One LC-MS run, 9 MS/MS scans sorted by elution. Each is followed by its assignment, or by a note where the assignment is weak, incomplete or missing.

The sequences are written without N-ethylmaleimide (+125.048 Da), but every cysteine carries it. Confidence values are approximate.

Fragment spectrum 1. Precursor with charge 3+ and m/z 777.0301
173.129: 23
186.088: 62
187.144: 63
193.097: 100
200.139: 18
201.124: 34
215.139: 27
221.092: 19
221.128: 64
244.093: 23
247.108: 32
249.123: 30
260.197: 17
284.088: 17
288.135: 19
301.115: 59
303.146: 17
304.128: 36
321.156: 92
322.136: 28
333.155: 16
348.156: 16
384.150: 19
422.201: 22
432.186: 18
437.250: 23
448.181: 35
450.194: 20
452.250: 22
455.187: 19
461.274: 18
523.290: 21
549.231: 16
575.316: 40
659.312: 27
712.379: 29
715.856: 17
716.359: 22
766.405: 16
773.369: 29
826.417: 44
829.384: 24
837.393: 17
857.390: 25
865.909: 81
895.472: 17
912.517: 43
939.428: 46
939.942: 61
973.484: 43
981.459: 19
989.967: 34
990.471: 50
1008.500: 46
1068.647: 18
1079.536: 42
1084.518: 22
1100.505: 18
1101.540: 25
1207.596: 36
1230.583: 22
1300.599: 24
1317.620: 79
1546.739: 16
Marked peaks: 260.197 y2 +LK, 575.316 y5 +SNN, 712.379 y6 +H, 826.417 y7 +N, 973.484 y8 +F, 1101.540 y9 +Q, 1230.583 y10 +E, 1317.620 y11 +S, 659.312 y11++, 715.856 y12++ +I, 773.369 y13++ +D, 837.393 y14++ +Q, 865.909 y15++ +G, 989.967 y17++ +TF, 186.088 b3 +GAG, 450.194 b5 +YT, 1084.518 y9-NH3, 1300.599 y11-NH3, 857.390 y15-NH3++, 981.459 y17-NH3++, 432.186 b5-H2O, 422.201 a5, 301.115 int. GQD, 333.155 int. FGQ, 448.181 int. FGQD, 716.359 y12++ isotope, 990.471 y17++ isotope
Best candidate: GAGYTFGQDISEQFNHSNNLK at M+2
Est. probability: 99%
Other possibilities: n/a

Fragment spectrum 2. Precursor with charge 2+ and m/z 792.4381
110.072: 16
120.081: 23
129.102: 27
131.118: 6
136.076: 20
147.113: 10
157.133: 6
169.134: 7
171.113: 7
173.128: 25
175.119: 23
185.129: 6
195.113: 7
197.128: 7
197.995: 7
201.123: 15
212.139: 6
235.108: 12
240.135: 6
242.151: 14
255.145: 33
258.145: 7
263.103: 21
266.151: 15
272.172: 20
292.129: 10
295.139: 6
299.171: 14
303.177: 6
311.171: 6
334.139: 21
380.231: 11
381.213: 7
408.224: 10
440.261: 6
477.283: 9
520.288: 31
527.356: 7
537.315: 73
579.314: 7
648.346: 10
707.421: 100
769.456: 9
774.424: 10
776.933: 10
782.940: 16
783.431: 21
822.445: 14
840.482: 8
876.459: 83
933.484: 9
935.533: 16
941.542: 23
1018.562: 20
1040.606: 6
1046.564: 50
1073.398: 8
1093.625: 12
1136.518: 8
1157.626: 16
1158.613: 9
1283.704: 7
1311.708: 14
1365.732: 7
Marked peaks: 175.119 y1 +R, 272.172 y2 +P, 440.261 y4 +PA, 537.315 y5 +P, 707.421 y7 +GI, 822.445 y8 +D, 935.533 y9 +L, 201.123 b2 +SI, 258.145 b3 +G, 648.346 b6 +SFR, 876.459 b8 +LD, 933.484 b9 +G, 1046.564 b10 +I, 1311.708 b13 +PPA, 255.145 y2-NH3, 520.288 y5-NH3, 1365.732 y13-NH3, 240.135 b3-H2O, 173.128 a2, 1283.704 a13, 782.940 precursor-H2O++, 783.431 precursor-NH3++, 171.113 int. IG, 195.113 int. PP, 235.108 int. SF, 266.151 int. PPA, 292.129 int. GSF, 120.081 immonium F
Best candidate: SIGSFRLDGIPPAPR at M+1
Est. probability: 50%
Other possibilities: SLGSFRLDGIPPAPR at M+1 (50%)

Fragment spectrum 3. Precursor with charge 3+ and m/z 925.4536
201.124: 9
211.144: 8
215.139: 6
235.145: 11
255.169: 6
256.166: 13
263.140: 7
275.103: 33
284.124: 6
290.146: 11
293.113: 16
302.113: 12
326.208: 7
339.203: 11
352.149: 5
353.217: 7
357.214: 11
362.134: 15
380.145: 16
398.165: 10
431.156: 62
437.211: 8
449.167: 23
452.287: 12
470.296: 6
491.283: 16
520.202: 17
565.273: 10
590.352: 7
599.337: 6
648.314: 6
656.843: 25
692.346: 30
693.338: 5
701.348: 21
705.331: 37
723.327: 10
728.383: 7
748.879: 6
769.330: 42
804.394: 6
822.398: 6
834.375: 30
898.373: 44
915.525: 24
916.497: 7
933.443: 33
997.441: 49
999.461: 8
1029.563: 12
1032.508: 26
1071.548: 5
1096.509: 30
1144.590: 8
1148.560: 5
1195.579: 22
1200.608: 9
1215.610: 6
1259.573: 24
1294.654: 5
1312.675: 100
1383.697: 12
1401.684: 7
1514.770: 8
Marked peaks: 290.146 y2 +DR, 437.211 y3 +F, 565.273 y4 +Q, 769.330 y6 +GM(ox), 898.373 y7 +E, 997.441 y8 +V, 1096.509 y9 +V, 1259.573 y10 +Y, 256.166 b3 +GVV, 357.214 b4 +T, 470.296 b5 +L, 599.337 b6 +E, 728.383 b7 +E, 1200.608 b12, 1401.684 b14 +NS, 701.348 b14++, 1514.770 b15 +L, 648.314 y5-CH4SO, 705.331 y6-CH4SO, 834.375 y7-CH4SO, 933.443 y8-CH4SO, 1032.508 y9-CH4SO, 1195.579 y10-CH4SO, 339.203 b4-H2O, 452.287 b5-H2O, 692.346 b14-H2O++, 748.879 b15-H2O++
Best candidate: GVVTLEEGKSAENSLYVVEGM(ox)QFDR at M+1
Est. probability: 99%
Other possibilities: n/a

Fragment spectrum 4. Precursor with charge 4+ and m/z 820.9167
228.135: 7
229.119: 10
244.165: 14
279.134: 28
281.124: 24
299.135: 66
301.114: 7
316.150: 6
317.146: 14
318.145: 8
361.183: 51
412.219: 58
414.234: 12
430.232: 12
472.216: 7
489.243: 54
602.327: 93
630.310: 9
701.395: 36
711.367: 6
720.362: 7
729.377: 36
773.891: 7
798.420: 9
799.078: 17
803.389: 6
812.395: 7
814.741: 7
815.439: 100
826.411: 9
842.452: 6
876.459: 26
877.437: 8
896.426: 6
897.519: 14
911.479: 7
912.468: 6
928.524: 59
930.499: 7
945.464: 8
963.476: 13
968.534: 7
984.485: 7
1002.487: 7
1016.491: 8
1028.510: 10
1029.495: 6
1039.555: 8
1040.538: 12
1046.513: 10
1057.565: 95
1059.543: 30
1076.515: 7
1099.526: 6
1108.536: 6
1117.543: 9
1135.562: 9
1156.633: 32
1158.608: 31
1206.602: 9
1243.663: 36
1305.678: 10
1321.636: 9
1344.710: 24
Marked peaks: 361.183 y3 +GER, 489.243 y4 +Q, 602.327 y5 +L, 701.395 y6 +V, 815.439 y7 +N, 928.524 y8 +I, 1057.565 y9 +E, 1156.633 y10 +V, 1243.663 y11 +S, 1344.710 y12 +T, 317.146 b3 +NTT, 430.232 b4 +L, 930.499 b9, 1059.543 b10 +E, 1158.608 b11 +V, 1305.678 b12 +F, 472.216 y4-NH3, 798.420 y7-NH3, 1039.555 y9-H2O, 1040.538 y9-NH3, 299.135 b3-H2O, 412.219 b4-H2O, 773.891 b15-H2O++, 228.135 int. IN, 229.119 int. EV, 301.114 int. DGQ, 316.150 int. SEV, 414.234 int. PTSK, 630.310 int. PTSKSE
Best candidate: NTTLPTSKSEVFSTAADGQTSVEINVLQGER at M+1
Est. probability: 98%
Other possibilities: n/a

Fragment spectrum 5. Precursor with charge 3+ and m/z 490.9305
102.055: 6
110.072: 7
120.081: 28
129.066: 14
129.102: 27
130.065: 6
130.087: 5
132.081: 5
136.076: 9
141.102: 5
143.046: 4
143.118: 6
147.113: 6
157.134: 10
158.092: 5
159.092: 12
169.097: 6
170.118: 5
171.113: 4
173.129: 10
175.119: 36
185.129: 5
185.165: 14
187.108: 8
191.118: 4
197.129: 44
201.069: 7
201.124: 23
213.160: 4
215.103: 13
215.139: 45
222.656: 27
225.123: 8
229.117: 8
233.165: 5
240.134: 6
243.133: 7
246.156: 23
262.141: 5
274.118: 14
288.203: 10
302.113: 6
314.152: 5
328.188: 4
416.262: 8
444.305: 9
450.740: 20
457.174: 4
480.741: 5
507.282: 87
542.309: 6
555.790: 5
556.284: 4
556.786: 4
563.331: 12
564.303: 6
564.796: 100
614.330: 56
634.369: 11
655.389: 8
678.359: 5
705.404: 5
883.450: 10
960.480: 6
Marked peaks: 175.119 y1 +R, 288.203 y2 +I, 444.305 y3 +R, 222.656 y3++, 450.740 y6++ +CLD, 507.282 y7++ +L, 564.796 y8++ +D, 614.330 y9++ +V, 243.133 b2 +EI, 158.092 y1-NH3, 542.309 y4-NH3, 655.389 y5-NH3, 883.450 y6-NH3, 555.790 y8-H2O++, 556.284 y8-NH3++, 225.123 b2-H2O, 102.055 a1, 215.139 a2, 185.165 int. IV-CO, 187.108 int. VD-CO, 201.124 int. DL-CO, 213.160 int. IV, 215.103 int. VD, 229.117 int. DL, 328.188 int. IVD, 457.174 int. DLC, 556.786 y8-NH3++ isotope
Best candidate: EIVDLCLDRIR at M+1
Est. probability: 99%
Other possibilities: n/a

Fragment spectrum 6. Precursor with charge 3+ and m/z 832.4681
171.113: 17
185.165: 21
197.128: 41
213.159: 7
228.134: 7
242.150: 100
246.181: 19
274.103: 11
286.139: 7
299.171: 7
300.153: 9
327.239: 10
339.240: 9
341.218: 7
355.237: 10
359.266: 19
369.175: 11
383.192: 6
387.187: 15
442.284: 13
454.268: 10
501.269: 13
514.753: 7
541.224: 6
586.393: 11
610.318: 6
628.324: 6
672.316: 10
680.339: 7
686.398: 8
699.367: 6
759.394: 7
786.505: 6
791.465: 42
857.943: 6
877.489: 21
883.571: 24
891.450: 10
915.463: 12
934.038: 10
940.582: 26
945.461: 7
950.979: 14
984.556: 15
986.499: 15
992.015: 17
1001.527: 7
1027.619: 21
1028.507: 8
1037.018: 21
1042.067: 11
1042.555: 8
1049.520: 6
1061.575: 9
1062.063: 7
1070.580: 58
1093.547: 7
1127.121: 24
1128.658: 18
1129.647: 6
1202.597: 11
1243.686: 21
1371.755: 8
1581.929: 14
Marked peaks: 246.181 y2 +VK, 359.266 y3 +L, 586.393 y5 +NI, 786.505 y7 +SL, 883.571 y8 +P, 442.284 y8++, 940.582 y9 +G, 1027.619 y10 +S, 1128.658 y11 +T, 1243.686 y12 +D, 686.398 y13++ +K, 1581.929 y15 +PL, 791.465 y15++, 877.489 y17++ +GD, 934.038 y18++ +I, 984.556 y19++ +T, 1042.067 y20++ +D, 1070.580 y21++ +G, 1127.121 y22++ +I, 242.150 b3 +AAV, 355.237 b4 +I, 628.324 b7 +GDT, 1061.575 y21-H2O++, 1062.063 y21-NH3++, 610.318 b7-H2O, 327.239 a4, 171.113 int. AV, 185.165 int. VI-CO, 213.159 int. VI, 228.134 int. LN, 274.103 int. GDT, 286.139 int. IGD, 339.240 int. PLK, 341.218 int. LNI, 383.192 int. IGDP, 387.187 int. IGDT, 454.268 int. DPLK
Best candidate: AAVIGDTIGDPLKDTSGPSLNILVK at M+1
Est. probability: 99%
Other possibilities: n/a

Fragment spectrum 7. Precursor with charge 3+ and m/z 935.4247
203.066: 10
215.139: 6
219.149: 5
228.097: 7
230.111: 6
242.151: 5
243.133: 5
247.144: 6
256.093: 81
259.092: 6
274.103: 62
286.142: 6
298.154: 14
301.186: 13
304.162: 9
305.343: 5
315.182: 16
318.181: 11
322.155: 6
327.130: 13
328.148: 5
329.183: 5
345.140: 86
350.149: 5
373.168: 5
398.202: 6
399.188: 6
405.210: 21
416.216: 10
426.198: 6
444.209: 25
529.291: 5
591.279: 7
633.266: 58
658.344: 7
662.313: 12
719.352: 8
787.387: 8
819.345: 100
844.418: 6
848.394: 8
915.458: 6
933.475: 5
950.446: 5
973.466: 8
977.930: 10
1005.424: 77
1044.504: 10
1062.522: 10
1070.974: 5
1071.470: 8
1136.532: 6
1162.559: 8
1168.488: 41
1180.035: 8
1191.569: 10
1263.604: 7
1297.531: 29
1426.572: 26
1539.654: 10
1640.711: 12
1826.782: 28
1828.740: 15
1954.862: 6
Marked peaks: 304.162 y2 +ER, 405.210 y3 +T, 633.266 y4 +C, 819.345 y5 +W, 1005.424 y6 +W, 1168.488 y7 +Y, 1297.531 y8 +E, 1426.572 y9 +Q(deam), 1539.654 y10 +L, 1640.711 y11 +T, 1826.782 y13 +GE, 1954.862 y14 +K, 977.930 y14++, 1070.974 y15++ +W, 1180.035 y17++ +FA, 203.066 b2 +DS, 274.103 b3 +A, 345.140 b4 +A, 444.209 b5 +V, 591.279 b6 +F, 662.313 b7 +A, 848.394 b8 +W, 1162.559 b11 +KGE, 1263.604 b12 +T, 256.093 b3-H2O, 327.130 b4-H2O, 426.198 b5-H2O, 416.216 a5, 215.139 int. TL, 219.149 int. VF-CO, 242.151 int. AAV, 243.133 int. LQ(deam), 247.144 int. VF, 259.092 int. Q(deam)E, 315.182 int. WK, 318.181 int. AVF, 322.155 int. YW-CO, 329.183 int. SAAV, 350.149 int. YW, 373.168 int. WW, 1071.470 y15++ isotope
Best candidate: DSAAVFAWKGETLQ(deam)EYWWCTER at M+2
Est. probability: 90%
Other possibilities: n/a

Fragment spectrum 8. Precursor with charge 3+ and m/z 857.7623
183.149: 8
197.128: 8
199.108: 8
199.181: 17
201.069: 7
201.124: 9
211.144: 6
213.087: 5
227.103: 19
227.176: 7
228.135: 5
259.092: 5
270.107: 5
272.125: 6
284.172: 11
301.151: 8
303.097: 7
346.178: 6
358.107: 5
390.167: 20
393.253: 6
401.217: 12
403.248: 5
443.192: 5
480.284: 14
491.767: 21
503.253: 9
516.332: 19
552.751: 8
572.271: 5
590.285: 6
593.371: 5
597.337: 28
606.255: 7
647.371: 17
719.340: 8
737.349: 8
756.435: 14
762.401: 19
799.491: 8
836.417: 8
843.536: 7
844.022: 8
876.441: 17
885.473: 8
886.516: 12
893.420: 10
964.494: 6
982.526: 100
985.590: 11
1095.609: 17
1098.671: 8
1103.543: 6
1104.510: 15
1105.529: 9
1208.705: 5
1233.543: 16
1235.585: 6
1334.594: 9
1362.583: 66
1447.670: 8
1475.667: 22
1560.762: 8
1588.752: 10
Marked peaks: 393.253 y3 +FVK, 197.128 y3++, 480.284 y4 +S, 593.371 y5 +L, 756.435 y6 +Y, 885.473 y7 +E, 982.526 y8 +P, 491.767 y8++, 1095.609 y9 +I, 1208.705 y10 +L, 403.248 b3 +RVF, 516.332 b4 +I, 647.371 b5 +M, 762.401 b6 +D, 876.441 b7 +N, 1104.510 b8 +C, 552.751 b8++, 1233.543 b9 +E, 1362.583 b10 +E, 1475.667 b11 +L, 1588.752 b12 +I, 1334.594 a10, 1447.670 a11, 1560.762 a12, 183.149 int. IP-CO, 199.108 int. PE-CO, 199.181 int. LI-CO, 201.124 int. LS, 211.144 int. IP, 227.103 int. PE, 227.176 int. LI, 259.092 int. EE, 358.107 int. CE, 390.167 int. PEY, 503.253 int. IPEY, 590.285 int. PEYLS, 737.349 int. PEYLSF
Best candidate: RVFIMDNCEELIPEYLSFVK at M+1
Est. probability: 99%
Other possibilities: n/a

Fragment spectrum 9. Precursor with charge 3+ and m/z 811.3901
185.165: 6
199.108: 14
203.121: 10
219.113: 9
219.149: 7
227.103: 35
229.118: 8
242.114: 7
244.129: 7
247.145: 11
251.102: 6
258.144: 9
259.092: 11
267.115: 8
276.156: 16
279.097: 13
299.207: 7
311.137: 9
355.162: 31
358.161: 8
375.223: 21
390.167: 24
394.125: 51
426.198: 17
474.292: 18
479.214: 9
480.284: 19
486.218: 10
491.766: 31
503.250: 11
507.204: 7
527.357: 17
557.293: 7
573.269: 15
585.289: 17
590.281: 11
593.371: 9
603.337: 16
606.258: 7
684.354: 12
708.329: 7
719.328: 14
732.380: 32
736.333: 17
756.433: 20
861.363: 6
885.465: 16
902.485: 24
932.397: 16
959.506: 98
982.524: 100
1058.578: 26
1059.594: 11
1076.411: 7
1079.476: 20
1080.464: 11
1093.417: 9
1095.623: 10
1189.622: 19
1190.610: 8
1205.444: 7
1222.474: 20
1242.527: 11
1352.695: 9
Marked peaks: 480.284 y4, 593.371 y5 +L, 756.433 y6 +Y, 885.465 y7 +E, 982.524 y8 +P, 491.766 y8++, 1095.623 y9 +I, 247.145 b2 +VF, 736.333 b6, 1093.417 b8 +CE, 1222.474 b9 +E, 1076.411 b8-NH3, 1205.444 b9-NH3, 219.149 a2, 390.167 int. PEY, 503.250 int. IPEY, 590.281 int. PEYLS
Best candidate: VFIM(ox)DNCEELIPEYLSFVK at M+2
Est. probability: 98%
Other possibilities: n/a

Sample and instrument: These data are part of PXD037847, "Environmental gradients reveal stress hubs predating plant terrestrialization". The study exposed the streptophyte alga Mesotaenium endlicherianum to a grid of temperature and light conditions and profiled gene expression by RNA-seq to find conserved stress-response hubs. Proteomics was used on lipid droplets isolated from cultured cells to characterise lipid droplet proteins. Sample details: organism: Mesotaenium endlicherianum; medium: Woods Hole medium; time: 23 days growth; setting: 22 °C, 70-80 µmol photons m-2 s-1. Digestion was done with trypsin. The instrument was Q Exactive HF, and the fragmentation method was HCD.